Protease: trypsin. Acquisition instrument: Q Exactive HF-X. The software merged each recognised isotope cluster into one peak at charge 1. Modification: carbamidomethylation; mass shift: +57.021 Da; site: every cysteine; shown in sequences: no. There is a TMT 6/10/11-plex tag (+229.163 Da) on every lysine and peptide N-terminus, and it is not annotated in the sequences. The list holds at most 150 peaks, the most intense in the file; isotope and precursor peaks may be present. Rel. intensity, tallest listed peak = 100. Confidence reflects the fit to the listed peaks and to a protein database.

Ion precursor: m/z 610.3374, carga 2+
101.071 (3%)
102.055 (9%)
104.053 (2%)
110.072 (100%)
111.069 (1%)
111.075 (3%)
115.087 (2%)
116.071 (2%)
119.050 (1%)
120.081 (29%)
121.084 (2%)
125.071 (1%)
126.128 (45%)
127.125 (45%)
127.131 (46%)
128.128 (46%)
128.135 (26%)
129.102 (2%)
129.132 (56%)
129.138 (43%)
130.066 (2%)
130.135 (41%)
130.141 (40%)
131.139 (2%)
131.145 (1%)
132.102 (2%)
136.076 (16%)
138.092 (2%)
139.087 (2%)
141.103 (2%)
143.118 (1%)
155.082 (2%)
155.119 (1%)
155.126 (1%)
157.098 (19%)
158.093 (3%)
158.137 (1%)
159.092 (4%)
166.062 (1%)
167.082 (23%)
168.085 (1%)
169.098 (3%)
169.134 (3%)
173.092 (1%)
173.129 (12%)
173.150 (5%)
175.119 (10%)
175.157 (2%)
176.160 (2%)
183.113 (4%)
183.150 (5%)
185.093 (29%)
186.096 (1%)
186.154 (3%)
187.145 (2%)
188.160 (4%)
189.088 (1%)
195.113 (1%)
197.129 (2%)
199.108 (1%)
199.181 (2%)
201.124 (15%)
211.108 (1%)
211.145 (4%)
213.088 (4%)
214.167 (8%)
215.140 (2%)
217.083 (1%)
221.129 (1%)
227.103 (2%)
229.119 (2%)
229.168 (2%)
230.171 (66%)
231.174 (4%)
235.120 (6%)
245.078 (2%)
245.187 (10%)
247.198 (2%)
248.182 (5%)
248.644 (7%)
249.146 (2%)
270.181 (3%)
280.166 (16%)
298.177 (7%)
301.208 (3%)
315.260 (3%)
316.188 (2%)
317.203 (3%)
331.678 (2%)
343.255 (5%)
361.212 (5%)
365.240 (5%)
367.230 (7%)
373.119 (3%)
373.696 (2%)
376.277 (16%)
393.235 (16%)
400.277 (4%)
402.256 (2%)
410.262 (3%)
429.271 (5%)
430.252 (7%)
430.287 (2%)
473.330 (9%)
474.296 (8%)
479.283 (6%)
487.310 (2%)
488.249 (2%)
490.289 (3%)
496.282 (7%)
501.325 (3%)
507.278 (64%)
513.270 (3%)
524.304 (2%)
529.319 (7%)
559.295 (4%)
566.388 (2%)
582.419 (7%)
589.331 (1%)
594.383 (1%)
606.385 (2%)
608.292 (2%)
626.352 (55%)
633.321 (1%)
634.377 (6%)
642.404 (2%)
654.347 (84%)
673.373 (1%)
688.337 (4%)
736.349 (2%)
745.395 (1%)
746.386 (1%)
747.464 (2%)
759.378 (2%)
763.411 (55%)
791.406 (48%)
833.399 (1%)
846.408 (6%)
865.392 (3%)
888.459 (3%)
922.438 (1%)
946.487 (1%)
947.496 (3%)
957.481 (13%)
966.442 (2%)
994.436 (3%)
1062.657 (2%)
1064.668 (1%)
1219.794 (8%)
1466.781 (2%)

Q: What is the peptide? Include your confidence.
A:
1. YNFHPSLL - highly likely, 95%

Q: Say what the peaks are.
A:
  110.072 imm H
  111.075 imm H+i
  120.081 imm F
  121.084 imm F+i
  126.128 reporter ion
  127.125 reporter ion
  127.131 reporter ion
  128.128 reporter ion
  128.135 reporter ion
  129.132 reporter ion
  129.138 reporter ion
  130.135 reporter ion
  130.141 reporter ion
  131.139 reporter ion
  131.145 reporter ion
  132.102 y1
  136.076 imm Y
  157.098 PS-28 internal
  167.082 PS-18 internal
  168.085 PS-18 internal+i
  173.129 SL-28 internal
  183.113 SL-18 internal
  185.093 PS internal
  186.096 PS internal+i
  201.124 SL internal
  230.171 intact tag
  231.174 intact tag+i
  235.120 HP internal
  245.187 y2
  280.166 PSL-18 internal
  298.177 PSL internal
  365.240 a1
  393.235 b1
  429.271 y4
  479.283 a2
  488.249 b6(2+)
  507.278 b2
  626.352 a3
  654.347 b3
  763.411 a4
  791.406 b4
  888.459 b5
  957.481 b6-18

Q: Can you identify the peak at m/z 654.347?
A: That's b3 at m/z 654.347, in other words the first 3 residues (YNF), charge 1+.

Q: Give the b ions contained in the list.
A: b1, b2, b3, b4, b5 and b6.

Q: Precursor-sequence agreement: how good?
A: Taking 610.3373 as the calculated m/z, the error equals +0.2 ppm.

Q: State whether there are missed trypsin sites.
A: None present.